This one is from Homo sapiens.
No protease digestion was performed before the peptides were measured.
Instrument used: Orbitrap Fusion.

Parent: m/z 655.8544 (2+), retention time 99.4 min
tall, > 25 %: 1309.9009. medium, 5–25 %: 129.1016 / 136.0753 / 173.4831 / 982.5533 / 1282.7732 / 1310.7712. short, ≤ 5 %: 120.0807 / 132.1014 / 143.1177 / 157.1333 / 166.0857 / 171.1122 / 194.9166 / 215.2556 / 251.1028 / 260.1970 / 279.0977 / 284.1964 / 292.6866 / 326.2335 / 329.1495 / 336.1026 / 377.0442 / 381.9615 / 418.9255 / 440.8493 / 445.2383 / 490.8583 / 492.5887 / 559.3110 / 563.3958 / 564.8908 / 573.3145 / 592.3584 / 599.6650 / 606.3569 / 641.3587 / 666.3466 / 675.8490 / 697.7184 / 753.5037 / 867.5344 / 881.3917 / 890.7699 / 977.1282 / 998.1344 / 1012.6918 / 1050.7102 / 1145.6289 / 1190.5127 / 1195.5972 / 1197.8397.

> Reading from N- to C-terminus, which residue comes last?
F (phenylalanine).

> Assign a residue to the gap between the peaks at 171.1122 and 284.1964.
The two peaks differ by 113.0842; this matches leucine or isoleucine (L/I), residue mass 113.0841.

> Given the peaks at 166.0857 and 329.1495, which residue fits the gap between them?
Peak-to-peak difference 163.0638; matches tyrosine (Y), residue mass 163.0633.

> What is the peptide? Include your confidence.
GLIDKNLIDYF
Certainty: very strong, 99%

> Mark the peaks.
y1: 166.0857
y2: 329.1495
b2: 171.1122
b3: 284.1964
b6: 641.3587
b8: 867.5344
b9: 982.5533
b10: 1145.6289
b10^2+: 573.3145
a2: 143.1177
imm. F: 120.0807
imm. Y: 136.0753